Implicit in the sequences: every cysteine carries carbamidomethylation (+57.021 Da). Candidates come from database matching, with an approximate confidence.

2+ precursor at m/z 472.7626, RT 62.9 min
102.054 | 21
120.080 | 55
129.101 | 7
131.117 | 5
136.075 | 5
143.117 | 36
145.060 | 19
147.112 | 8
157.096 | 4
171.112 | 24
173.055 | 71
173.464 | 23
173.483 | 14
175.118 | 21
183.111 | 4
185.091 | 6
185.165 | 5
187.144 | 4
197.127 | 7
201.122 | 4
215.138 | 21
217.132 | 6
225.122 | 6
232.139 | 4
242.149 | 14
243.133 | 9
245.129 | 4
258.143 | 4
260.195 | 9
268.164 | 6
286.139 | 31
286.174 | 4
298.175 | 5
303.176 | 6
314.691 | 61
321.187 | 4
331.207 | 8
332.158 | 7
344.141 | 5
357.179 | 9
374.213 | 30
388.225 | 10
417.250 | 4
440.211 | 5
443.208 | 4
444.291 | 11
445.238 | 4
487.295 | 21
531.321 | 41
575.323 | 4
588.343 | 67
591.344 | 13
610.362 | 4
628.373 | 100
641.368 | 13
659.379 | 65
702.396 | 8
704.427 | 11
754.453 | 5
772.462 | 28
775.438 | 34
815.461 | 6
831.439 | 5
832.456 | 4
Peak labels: 175.118 = y1 +R | 303.176 = y2 +Q | 374.213 = y3 +A | 487.295 = y4 +I | 588.343 = y5 +T | 659.379 = y6 +A | 772.462 = y7 +L | 173.055 = b1 +(+43.01)-E | 286.139 = b2 +L | 357.179 = b3 +A | 641.368 = y6-H2O | 321.187 = y6-H2O++ | 754.453 = y7-H2O | 440.211 = b4-H2O | 145.060 = a1 | 258.143 = a2 | 268.164 = internal LAT-H2O | 286.174 = internal LAT | 102.054 = Imm-E
Leading candidate: (+43.01)-ELATIAQR
Certainty: good, 90%
Could also be: -
Calculated monoisotopic mass: 943.5087 Da; Mass error: +2.1 ppm; Explained intensity: 40%; Bonds covered: 7 of 7; Protein's organism: Labeo rohita; Measured neutral mass: 943.511 Da

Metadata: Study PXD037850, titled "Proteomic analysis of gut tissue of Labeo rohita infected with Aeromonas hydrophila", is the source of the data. Sampled organism(s): Labeo rohita. Protein digestion was performed with trypsin. Acquired on Orbitrap Fusion with HCD.